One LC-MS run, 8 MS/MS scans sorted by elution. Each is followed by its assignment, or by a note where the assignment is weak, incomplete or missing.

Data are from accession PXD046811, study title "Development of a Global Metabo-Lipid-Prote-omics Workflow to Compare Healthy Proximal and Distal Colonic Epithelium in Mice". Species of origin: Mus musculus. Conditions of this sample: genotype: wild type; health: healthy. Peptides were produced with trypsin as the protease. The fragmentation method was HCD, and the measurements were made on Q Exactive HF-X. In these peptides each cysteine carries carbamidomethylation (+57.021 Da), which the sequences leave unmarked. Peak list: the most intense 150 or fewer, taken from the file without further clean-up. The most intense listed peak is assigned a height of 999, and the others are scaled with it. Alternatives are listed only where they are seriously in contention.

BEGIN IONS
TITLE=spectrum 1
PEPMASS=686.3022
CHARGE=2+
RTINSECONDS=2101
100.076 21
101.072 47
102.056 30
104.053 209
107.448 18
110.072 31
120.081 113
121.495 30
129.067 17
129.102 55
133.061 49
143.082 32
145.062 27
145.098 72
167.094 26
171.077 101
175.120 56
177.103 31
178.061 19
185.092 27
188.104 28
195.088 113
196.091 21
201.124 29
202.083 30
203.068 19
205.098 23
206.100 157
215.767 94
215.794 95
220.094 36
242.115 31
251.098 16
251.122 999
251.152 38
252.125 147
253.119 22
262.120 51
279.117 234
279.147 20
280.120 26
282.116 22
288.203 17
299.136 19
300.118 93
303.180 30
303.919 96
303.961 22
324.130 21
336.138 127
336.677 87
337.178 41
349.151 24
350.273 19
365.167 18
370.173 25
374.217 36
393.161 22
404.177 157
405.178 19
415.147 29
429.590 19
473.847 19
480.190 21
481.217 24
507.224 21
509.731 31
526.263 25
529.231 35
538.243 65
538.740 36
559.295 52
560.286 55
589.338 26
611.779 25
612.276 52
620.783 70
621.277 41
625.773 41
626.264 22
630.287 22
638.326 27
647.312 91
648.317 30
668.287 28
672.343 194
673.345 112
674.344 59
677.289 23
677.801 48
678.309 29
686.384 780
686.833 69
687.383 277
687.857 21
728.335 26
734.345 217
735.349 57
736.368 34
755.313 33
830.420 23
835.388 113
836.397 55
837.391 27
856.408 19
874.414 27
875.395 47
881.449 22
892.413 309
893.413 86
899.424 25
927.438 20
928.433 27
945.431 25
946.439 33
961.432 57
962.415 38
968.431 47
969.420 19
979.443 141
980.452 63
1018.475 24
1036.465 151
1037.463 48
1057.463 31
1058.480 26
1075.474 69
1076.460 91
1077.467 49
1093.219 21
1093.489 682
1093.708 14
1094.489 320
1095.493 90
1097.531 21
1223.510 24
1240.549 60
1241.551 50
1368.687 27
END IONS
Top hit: MFGGSGTSSRPSSN
Probability correct: 0.99
Other candidates: none
Molecular formula: C54H86N18O22S | Bonds covered: 12 of 13 | Precursor neutral mass: 1370.590 Da | Specificity: one end was not made by the enzyme
Identified fragments: a(2)+ 251.122, y(12)+ 1093.489, y(12)+ iso1 1094.489, y(9)+ 892.413, b(2)+ 279.117, y(7)+ 734.345, imm. M 104.053, y(4)+ 404.177, y(11)+ 1036.465, a(2)+ iso1 252.125, y(10)+ 979.443, b(3)+ 336.138, y(8)+ 835.388, imm. F 120.081, y(6)+ 647.312, y(12)-NH3+ 1076.460, y(12)+ iso2 1095.493, y(9)+ iso1 893.413, y(13)++ 620.783, y(12)-H2O+ 1075.474, y(12)-H2O++ 538.243, y(10)+ iso1 980.452, y(13)+ 1240.549, y(7)+ iso1 735.349, y(10)-H2O+ 961.432, y(5)+ 560.286, y(8)+ iso1 836.397, y(13)-NH3++ 612.276, int FGG 262.120, y(13)+ iso1 1241.551, y(12)-NH3+ iso1 1077.467, y(1)+ 133.061, y(11)+ iso1 1037.463, b(10)+ 968.431, y(9)-NH3+ 875.395, y(10)-NH3+ 962.415, y(12)-H2O++ iso1 538.740, y(2)+ 220.094, y(11)-H2O++ 509.731, int FG-CO 177.103, y(2)-H2O+ 202.083, y(6)+ iso1 648.317, int PS 185.092, y(9)-H2O+ 874.414, int GS 145.062, b(2)+ iso1 280.120, y(13)-H2O++ 611.779, y(10)-H2O++ 481.217, int FGGS 349.151, int FG 205.098, parent-H2O++ 677.289, y(6)-NH3+ 630.287, b(4)+ 393.161, b(5)+ 480.190, y(2)-NH3+ 203.068, y(4)+ iso1 405.178, a(4)+ 365.167

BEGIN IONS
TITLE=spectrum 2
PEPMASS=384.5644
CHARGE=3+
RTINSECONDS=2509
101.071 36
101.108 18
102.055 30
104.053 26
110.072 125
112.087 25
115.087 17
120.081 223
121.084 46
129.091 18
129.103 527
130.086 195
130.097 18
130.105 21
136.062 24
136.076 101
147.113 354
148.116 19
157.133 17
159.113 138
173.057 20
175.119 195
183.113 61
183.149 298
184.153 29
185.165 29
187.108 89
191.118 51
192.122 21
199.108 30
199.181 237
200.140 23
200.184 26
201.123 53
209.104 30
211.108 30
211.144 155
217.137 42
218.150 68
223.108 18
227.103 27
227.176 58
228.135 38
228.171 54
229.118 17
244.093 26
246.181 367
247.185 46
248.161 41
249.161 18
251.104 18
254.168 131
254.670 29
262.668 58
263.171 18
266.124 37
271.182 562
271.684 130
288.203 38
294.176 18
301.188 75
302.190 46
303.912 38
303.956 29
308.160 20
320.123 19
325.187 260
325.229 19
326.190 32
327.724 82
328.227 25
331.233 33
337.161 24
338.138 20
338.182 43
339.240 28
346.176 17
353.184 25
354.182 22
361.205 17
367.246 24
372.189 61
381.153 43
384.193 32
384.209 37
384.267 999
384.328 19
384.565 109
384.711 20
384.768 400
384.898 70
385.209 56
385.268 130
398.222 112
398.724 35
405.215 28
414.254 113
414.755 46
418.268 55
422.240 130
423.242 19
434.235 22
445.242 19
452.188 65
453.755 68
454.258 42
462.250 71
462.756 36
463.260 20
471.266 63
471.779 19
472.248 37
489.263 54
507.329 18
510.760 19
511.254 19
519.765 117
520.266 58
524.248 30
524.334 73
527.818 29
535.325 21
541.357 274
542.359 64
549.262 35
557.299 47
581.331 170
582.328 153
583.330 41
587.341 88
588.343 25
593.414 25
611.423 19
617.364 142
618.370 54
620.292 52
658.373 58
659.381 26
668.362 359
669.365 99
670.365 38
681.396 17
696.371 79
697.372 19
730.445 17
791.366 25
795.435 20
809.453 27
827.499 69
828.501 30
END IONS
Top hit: PLNPIKQDVK
Probability correct: 0.99
Other candidates: none
Molecular formula: C52H90N14O15 | Bonds covered: 9 of 9 | Precursor neutral mass: 1150.671 Da | Specificity: one end was not made by the enzyme
Identified fragments: y(1)-H2O+ 129.103, y(2)+ 246.181, y(1)+ 147.113, a(2)+ 183.149, b(3)+ 325.187, y(1)-NH3+ 130.086, b(2)+ 211.144, int PIKQD 582.328, y(5)+ 617.364, b(4)+ 422.240, y(7)++ 414.254, parent+++ 384.565, parent+++ iso1 384.898, y(7)+ 827.499, b(8)++ 453.755, int KQD 372.189, y(4)+ 489.263, y(5)+ iso1 618.370, y(2)-H2O+ 228.171, y(2)+ iso1 247.185, y(7)++ iso1 414.755, b(8)++ iso1 454.258, int PIKQD iso1 583.330, imm. Q 101.071, b(3)+ iso1 326.190, y(7)+ iso1 828.501, a(2)+ iso1 184.153, y(9)++ 527.818, int PIK 339.240, b(4)-NH3+ 405.215, y(1)-H2O+ iso1 130.105, b(5)+ 535.325, b(3)-NH3+ 308.160, y(1)+ iso1 148.116, b(4)+ iso1 423.242, b(8)-NH3++ 445.242, imm. K 101.108, a(5)+ 507.329, y(3)+ 361.205, y(6)+ 730.445, int PIKQDV 681.396

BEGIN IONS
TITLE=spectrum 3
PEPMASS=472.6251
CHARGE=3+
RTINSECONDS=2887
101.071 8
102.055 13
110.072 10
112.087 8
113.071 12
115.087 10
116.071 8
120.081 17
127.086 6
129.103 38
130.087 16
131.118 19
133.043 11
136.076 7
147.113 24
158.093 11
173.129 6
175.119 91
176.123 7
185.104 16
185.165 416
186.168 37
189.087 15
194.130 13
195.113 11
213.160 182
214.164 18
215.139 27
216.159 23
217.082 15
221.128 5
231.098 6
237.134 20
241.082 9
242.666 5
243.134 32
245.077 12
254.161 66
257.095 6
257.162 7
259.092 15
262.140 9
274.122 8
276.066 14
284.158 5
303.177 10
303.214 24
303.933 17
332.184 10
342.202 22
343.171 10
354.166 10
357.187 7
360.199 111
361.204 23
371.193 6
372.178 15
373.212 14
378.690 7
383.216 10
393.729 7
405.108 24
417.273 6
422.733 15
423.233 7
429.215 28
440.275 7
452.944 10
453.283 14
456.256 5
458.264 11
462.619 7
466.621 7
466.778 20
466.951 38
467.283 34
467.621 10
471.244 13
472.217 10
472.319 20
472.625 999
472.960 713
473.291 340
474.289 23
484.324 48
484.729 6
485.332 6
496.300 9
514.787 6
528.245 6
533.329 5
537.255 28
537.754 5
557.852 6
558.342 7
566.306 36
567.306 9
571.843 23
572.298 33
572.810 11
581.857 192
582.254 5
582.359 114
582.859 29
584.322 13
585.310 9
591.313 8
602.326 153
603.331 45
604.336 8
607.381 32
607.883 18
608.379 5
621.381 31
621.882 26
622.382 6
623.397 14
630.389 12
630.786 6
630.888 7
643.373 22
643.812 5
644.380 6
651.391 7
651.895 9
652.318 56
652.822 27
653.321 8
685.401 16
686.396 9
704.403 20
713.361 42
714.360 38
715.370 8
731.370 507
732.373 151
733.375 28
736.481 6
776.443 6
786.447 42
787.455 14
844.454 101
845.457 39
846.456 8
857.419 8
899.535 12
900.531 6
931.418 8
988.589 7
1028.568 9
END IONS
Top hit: PRPASGPIRPIVR
Probability correct: 0.99
Other candidates: none
Molecular formula: C63H110N22O15 | Bonds covered: 9 of 12 | Precursor neutral mass: 1414.853 Da | Specificity: one end was not made by the enzyme
Identified fragments: parent+++ 472.625, parent+++ iso1 472.960, parent+++ iso2 473.291, y(11)++ 581.857, y(11)++ iso1 582.359, y(1)+ 175.119, b(2)+ 254.161, y(4)+ 484.324, parent-NH3+++ 466.951, b(6)+ 566.306, parent-NH3+++ iso1 467.283, b(12)++ 621.381, y(11)++ iso2 582.859, b(12)++ iso1 621.882, b(11)++ 571.843, b(2)-NH3+ 237.134, b(9)++ 466.778, y(5)-NH3+ 623.397, y(1)-NH3+ 158.093, b(9)-NH3++ 458.264, b(7)++ 332.184, parent-NH3+++ iso2 467.621, b(6)+ iso1 567.306, y(12)-NH3++ iso1 651.895, imm. R-NH3 112.087, y(1)+ iso1 176.123, y(12)-NH3++ 651.391, y(12)+++ 440.275, parent-H2O+++ 466.621, y(2)-NH3+ 257.162, b(12)++ iso2 622.382, y(7)-NH3++ 417.273, b(8)+ 776.443, y(4)+ iso1 485.332, y(6)-NH3+ 736.481, y(4)++ 242.666, y(10)++ 533.329

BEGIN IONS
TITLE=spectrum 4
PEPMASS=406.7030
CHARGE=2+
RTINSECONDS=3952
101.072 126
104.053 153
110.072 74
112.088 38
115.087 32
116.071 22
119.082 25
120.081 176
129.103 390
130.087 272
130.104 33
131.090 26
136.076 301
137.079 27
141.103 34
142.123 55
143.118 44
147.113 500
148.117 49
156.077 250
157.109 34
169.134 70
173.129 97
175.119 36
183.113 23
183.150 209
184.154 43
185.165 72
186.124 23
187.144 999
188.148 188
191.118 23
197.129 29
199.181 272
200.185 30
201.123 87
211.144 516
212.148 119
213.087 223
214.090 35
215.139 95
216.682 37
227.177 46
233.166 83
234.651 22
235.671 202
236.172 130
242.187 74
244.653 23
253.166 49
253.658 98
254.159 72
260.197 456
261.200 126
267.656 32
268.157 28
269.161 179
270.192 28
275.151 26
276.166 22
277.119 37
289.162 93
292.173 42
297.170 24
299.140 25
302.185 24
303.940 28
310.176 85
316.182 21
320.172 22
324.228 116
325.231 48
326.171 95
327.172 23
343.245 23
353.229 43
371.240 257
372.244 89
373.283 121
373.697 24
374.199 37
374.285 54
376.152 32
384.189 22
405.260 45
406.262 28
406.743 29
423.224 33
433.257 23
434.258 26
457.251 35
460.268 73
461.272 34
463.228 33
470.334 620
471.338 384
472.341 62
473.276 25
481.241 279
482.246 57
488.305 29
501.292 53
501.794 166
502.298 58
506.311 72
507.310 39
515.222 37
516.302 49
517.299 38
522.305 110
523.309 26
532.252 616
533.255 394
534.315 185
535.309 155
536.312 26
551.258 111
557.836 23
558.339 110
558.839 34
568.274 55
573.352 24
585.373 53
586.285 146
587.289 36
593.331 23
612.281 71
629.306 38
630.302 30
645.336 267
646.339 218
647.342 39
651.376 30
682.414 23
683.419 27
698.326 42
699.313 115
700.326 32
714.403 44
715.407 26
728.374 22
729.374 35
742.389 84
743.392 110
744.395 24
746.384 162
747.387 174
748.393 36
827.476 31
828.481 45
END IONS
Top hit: ISMPDLH
Probability correct: 0.70
Other candidates: other, 0.30
Precursor neutral mass: 811.391 Da
Identified fragments: y(4)+ 481.241, y(1)+ 156.077, y(2)+ 269.161, imm. M 104.053, y(6)+ 699.313, a(2)+ 173.129, b(2)+ 201.123, imm. H 110.072, y(5)+ 612.281, y(4)+ iso1 482.246, y(4)-H2O+ 463.228, b(2)-H2O+ 183.113, y(3)+ 384.189

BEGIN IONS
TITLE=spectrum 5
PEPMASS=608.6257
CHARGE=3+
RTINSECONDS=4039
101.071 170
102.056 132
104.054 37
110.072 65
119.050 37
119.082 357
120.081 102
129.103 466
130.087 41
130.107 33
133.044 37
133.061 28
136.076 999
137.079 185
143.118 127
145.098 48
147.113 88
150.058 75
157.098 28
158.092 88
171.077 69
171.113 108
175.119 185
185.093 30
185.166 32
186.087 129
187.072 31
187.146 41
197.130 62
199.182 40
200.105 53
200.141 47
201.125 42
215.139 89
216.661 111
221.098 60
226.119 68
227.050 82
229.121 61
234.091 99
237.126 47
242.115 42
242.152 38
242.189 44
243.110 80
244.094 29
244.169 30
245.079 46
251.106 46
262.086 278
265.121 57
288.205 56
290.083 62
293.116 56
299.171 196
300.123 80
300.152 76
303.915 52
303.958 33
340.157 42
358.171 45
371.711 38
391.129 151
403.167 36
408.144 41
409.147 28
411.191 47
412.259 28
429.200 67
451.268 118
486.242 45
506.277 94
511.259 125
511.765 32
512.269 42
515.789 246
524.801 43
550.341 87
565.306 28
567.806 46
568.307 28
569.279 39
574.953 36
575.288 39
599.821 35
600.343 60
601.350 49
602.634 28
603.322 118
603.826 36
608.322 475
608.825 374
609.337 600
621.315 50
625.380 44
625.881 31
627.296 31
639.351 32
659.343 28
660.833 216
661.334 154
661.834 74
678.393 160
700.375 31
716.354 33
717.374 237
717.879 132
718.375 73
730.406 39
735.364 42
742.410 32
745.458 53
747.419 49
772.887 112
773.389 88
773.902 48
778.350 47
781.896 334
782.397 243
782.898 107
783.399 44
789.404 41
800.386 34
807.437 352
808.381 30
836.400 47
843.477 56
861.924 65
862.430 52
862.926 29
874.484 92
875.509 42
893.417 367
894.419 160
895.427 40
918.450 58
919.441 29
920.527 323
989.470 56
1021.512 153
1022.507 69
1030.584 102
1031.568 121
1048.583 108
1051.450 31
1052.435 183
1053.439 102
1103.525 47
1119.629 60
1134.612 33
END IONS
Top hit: TCEIDALKGTNDSLMR
Probability correct: 0.99
Other candidates: none
Molecular formula: C73H126N22O28S2 | Bonds covered: 10 of 15 | Precursor neutral mass: 1822.855 Da | Specificity: one end was not made by the enzyme
Identified fragments: y(8)+ 893.417, y(14)++ 781.896, b(2)+ 262.086, y(14)++ iso1 782.397, y(13)++ 717.374, y(12)++ 660.833, y(1)+ 175.119, y(8)+ iso1 894.419, y(12)++ iso1 661.334, y(9)+ 1021.512, b(3)+ 391.129, y(13)++ iso1 717.879, imm. E 102.056, y(9)++ 511.259, y(11)++ 603.322, y(14)-H2O++ 772.887, y(14)++ iso2 782.898, a(2)+ 234.091, y(4)+ 506.277, y(1)-NH3+ 158.092, y(14)-H2O++ iso1 773.389, y(12)++ iso2 661.834, y(13)++ iso2 718.375, y(9)+ iso1 1022.507, int EIDA 429.200, y(7)+ 836.400, y(10)++ 567.806, y(14)++ iso3 783.399, y(8)+ iso2 895.427, imm. M 104.054, imm. C(cam) 133.044, int CEI 403.167, y(11)++ iso1 603.826, y(9)++ iso1 511.765, y(10)++ iso1 568.307

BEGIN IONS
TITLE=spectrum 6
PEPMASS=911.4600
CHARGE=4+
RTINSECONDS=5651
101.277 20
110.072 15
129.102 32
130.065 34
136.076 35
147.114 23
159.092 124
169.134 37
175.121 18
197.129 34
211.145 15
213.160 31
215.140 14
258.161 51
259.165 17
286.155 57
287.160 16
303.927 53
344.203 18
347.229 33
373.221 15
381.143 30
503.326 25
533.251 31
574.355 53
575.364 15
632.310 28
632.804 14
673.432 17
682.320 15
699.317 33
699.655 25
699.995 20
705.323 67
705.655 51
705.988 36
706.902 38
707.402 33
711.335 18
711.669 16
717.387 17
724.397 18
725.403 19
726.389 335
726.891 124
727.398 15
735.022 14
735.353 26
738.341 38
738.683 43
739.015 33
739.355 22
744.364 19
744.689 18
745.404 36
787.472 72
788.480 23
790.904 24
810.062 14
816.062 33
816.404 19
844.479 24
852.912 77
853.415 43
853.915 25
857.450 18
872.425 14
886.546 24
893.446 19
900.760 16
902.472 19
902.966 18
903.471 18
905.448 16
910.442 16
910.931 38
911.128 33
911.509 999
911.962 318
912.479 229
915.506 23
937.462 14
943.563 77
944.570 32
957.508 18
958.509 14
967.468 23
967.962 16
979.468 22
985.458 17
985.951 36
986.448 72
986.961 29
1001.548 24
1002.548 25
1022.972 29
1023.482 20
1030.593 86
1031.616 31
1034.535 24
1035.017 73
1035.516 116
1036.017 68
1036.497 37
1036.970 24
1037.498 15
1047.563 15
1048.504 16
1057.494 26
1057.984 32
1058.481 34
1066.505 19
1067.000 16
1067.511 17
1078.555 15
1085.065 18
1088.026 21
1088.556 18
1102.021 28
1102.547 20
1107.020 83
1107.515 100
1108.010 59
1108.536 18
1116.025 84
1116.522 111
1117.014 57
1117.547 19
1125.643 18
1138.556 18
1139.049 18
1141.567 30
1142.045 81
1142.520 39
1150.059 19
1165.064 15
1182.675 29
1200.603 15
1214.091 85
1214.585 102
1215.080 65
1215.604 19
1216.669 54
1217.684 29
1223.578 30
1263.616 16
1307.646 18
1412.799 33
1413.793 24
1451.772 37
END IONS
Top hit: LGVHALSCHGW(+31.99)VLGEHGDSSVPVWSGVNVAGVSLK
Probability correct: 0.30
Other candidates: other, 0.70
Precursor neutral mass: 3641.811 Da
Identified fragments: imm. W 159.092, b(21)++ iso1 1116.522, b(23)++ iso1 1214.585, b(21)-H2O++ iso1 1107.515, y(11)+ 1030.593, b(23)++ 1214.091, b(21)++ 1116.025, b(21)-H2O++ 1107.020, y(10)+ 943.563, y(8)+ 787.472, b(23)++ iso2 1215.080, b(21)-H2O++ iso2 1108.010, y(12)+ 1216.669, y(6)+ 574.355, y(14)++ 706.902, y(14)+ 1412.799, y(3)+ 347.229, y(14)++ iso1 707.402, y(1)-H2O+ 129.102, y(10)+ iso1 944.570, b(19)++ 1022.972, b(20)-H2O++ 1057.494, y(5)+ 503.326, y(14)+ iso1 1413.793, y(9)+ 886.546, y(8)+ iso1 788.480, y(1)+ 147.114, b(18)++ 979.468, b(19)++ iso1 1023.482, b(20)++ 1066.505, b(21)+++ 744.364, b(16)++ 893.446, b(20)+++ 711.335, y(7)+ 673.432, b(20)++ iso1 1067.000, b(25)+++ 900.760, b(20)+++ iso1 711.669, b(19)+++ 682.320, imm. H 110.072, y(4)-NH3++ 215.140

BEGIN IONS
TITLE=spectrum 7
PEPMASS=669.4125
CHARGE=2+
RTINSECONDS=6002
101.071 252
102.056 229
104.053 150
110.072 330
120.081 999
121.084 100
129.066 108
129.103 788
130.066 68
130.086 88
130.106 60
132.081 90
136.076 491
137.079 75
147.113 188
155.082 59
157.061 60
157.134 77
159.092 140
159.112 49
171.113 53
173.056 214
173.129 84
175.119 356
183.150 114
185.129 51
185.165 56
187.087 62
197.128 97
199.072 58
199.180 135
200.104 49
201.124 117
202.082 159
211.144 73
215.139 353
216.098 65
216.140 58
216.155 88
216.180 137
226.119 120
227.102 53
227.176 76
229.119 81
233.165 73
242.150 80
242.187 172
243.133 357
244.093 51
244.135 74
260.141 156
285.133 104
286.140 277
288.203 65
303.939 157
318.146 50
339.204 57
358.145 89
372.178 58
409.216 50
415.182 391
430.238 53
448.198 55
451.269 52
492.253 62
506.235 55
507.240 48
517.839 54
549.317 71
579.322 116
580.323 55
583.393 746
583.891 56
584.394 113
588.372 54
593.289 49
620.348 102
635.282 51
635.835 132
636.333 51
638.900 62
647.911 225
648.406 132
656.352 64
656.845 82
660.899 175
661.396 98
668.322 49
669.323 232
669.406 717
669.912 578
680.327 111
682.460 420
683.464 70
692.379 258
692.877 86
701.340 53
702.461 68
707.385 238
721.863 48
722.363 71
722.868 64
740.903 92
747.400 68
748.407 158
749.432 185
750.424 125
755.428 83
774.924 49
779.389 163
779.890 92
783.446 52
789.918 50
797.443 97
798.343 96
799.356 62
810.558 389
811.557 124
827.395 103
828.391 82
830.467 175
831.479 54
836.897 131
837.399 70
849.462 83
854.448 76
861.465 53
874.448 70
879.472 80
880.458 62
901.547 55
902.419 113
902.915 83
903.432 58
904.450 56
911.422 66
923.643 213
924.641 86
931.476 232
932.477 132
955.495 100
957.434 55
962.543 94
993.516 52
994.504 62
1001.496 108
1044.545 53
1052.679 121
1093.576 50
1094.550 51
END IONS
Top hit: (+43.01)-ELELKVPLVVR
Probability correct: 0.90
Other candidates: none
Molecular formula: C61H108N16O17 | Bonds covered: 7 of 10 | Precursor neutral mass: 1336.810 Da
Identified fragments: y(5)+ 583.393, y(6)+ 682.460, b(3)+ 415.182, y(7)+ 810.558, y(1)+ 175.119, b(2)+ 286.140, imm. E 102.056, b(1)+ 173.056, y(8)+ 923.643, parent-NH3++ 660.899, y(7)+ iso1 811.557, y(9)+ 1052.679, y(5)+ iso1 584.394, parent-NH3++ iso1 661.396, y(8)+ iso1 924.641, b(6)+ 755.428, y(6)+ iso1 683.464, y(9)-H2O++ 517.839

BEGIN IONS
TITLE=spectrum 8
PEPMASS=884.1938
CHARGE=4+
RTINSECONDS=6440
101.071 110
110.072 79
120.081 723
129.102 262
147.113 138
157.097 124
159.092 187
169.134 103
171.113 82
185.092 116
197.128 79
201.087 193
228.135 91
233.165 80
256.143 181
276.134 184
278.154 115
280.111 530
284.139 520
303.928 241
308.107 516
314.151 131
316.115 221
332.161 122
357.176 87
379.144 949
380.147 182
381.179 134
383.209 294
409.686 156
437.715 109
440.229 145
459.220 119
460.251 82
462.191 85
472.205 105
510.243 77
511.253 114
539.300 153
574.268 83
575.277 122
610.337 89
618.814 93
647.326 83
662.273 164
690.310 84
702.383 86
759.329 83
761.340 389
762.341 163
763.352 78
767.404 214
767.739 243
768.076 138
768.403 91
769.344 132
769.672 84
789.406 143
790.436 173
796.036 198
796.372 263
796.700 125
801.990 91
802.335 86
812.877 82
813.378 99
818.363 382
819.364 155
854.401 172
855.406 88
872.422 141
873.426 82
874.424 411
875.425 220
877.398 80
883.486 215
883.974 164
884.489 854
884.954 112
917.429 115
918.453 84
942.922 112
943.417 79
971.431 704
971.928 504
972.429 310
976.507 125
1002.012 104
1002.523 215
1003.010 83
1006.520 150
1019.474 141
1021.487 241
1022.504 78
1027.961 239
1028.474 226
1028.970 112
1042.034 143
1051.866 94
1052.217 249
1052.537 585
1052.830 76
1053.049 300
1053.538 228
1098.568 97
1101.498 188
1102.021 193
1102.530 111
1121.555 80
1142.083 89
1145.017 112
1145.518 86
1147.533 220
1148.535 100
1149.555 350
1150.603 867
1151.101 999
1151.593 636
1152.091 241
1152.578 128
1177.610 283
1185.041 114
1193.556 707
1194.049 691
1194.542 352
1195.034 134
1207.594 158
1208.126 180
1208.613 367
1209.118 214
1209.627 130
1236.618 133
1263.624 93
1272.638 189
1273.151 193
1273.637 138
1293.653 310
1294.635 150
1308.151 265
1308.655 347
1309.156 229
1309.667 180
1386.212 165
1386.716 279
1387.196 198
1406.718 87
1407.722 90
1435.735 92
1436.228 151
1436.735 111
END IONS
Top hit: CFAPWVGVAEDPVTGSTHTLLGPYWSEELGKK with an M+2 precursor
Probability correct: 0.99
Other candidates: none
Molecular formula: C162H239N39O48S | Bonds covered: 17 of 31 | Precursor neutral mass: 3532.746 Da (M+2 peak)
Identified fragments: y(21)++ iso1 1151.101, b(3)+ 379.144, y(21)++ 1150.603, imm. F 120.081, y(21)++ iso2 1151.593, y(19)++ 1052.537, a(2)+ 280.111, int PW 284.139, b(2)+ 308.107, b(6)+ 761.340, b(7)+ 818.363, y(24)++ iso1 1308.655, y(11)+ 1293.653, int PWV 383.209, y(26)++ iso1 1386.716, y(24)++ 1308.151, y(1)-H2O+ 129.102, y(21)+++ iso1 767.739, y(21)++ iso3 1152.091, y(24)++ iso2 1309.156, int AED 316.115, y(21)+++ 767.404, int AE 201.087, y(23)++ 1272.638, imm. W 159.092, b(3)+ iso1 380.147, int PW-CO 256.143, y(24)++ iso3 1309.667, y(22)++ 1208.126, y(7)+ 790.436, y(26)++ 1386.212, b(5)+ 662.273, b(6)+ iso1 762.341, b(7)+ iso1 819.364, int PWVGV 539.300, y(27)++ iso1 1436.228, int PWVG 440.229, y(24)+++ 872.422, y(21)+++ iso2 768.076, y(1)+ 147.113, y(10)+ 1236.618, y(8)+ 976.507, int VG 157.097, b(8)+ 917.429, y(27)++ iso2 1436.735, y(18)++ 1002.012, int PV-CO 169.134, y(29)+++ 1051.866, y(23)-H2O++ 1263.624, y(10)++ 618.814, y(27)++ 1435.735, int GVA 228.135, y(21)+++ iso3 768.403, y(12)+ iso1 1407.722, int PWVGVA 610.337, int GVAE 357.176, y(12)+ 1406.718, y(11)++ 647.326, int VA 171.113, y(9)-H2O+ 1121.555, imm. H 110.072, int PV 197.128